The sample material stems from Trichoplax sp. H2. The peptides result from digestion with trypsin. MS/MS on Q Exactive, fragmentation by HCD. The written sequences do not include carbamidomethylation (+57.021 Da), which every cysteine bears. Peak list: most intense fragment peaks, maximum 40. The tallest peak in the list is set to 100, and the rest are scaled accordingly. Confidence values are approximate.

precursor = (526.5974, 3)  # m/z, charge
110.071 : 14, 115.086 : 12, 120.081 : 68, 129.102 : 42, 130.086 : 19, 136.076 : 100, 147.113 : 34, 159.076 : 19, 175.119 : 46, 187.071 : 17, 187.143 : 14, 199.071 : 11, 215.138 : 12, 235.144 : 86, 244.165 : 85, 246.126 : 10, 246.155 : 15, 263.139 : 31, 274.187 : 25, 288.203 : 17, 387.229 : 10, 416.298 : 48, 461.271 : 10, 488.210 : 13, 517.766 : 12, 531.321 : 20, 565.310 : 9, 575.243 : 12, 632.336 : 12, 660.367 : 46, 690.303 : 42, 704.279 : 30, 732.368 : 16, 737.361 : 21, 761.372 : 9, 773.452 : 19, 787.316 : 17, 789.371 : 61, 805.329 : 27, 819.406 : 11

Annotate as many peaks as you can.
147.113: y1 +K, 416.298: y3 +LR, 531.321: y4 +D, 660.367: y5 +E, 773.452: y6 +L, 387.229: y6^2+, 488.210: b4, 575.243: b5 +S, 704.279: b6 +E, 805.329: b7 +T, 129.102: y1-18, 130.086: y1-17, 787.316: b7-18

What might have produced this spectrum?
DRSESETLEDLRK
How sure: 0.99

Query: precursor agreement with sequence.
Calculated m/z: 526.5970; error: +0.7 ppm.

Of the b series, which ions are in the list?
b4, b5, b6 and b7.

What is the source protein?
Glycolipid transfer protein domain-containing protein (TRIADDRAFT_59251, B3S5A1, Trichoplax adhaerens), residues 115 to 127.